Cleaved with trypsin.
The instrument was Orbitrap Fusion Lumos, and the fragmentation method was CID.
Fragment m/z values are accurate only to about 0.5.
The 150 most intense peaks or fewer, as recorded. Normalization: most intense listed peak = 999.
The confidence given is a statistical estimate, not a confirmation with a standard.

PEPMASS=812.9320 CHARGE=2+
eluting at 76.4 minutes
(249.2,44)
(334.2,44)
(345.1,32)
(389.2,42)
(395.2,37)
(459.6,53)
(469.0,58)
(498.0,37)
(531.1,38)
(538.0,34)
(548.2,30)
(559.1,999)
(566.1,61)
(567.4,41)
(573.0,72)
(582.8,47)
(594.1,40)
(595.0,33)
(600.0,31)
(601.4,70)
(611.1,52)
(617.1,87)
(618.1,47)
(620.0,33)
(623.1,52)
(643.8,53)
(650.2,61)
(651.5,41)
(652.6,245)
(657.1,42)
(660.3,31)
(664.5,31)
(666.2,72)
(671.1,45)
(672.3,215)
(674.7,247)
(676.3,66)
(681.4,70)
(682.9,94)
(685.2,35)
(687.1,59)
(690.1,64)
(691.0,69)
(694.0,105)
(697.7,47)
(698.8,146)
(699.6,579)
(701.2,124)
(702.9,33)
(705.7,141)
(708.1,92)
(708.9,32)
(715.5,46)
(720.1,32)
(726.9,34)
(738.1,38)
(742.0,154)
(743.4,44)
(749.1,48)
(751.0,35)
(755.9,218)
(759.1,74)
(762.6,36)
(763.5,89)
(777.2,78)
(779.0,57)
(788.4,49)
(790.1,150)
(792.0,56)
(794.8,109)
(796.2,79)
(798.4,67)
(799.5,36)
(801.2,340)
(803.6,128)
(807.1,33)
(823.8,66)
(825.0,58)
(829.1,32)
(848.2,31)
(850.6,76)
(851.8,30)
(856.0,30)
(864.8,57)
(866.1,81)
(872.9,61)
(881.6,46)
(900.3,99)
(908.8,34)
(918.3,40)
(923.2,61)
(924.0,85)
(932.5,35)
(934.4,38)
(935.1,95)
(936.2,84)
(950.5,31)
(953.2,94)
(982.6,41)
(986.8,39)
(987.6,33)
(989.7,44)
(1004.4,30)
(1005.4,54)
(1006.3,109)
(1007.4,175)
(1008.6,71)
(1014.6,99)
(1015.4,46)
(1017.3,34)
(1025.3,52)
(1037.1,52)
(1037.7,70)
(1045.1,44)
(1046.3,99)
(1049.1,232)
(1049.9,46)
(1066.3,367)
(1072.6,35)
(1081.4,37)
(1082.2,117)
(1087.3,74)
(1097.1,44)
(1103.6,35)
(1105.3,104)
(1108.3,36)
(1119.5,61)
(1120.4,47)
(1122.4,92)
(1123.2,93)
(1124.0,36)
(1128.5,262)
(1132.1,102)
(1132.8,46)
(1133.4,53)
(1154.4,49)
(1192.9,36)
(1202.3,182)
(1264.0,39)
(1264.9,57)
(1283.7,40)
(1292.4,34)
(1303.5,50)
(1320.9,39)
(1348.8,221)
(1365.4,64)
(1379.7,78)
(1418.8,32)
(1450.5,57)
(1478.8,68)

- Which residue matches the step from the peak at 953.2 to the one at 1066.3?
  The distance between the peaks is 113.1, which fits the residue mass of leucine or isoleucine (L/I), 113.1.

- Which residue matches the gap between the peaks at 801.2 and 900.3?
  The observed gap, 99.1, agrees with the residue mass of valine (V), 99.1.

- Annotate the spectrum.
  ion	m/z
y(5)	559.1
y(6) +I	672.3
y(7) +E	801.2
y(8) +V	900.3
y(9) +N	1014.6
y(10) +N	1128.5
y(12) +GY	1348.8
y(12)²⁺	674.7
b(5)	611.1
b(8) +NVE	953.2
b(9) +I	1066.3
b(12) +PTT	1365.4
b(5)-NH3	594.1
b(6)-NH3	708.1
b(8)-H2O	935.1
precursor-H2O²⁺	803.6
b(6)-NH3 isotope	708.9
y(9) isotope	1015.4

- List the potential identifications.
  * IYGYNNVEIPTTLK (almost certain)

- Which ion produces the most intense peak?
  m/z 559.1 is assigned as y(5), that is, the last 5 residues (PTTLK), charge 1+.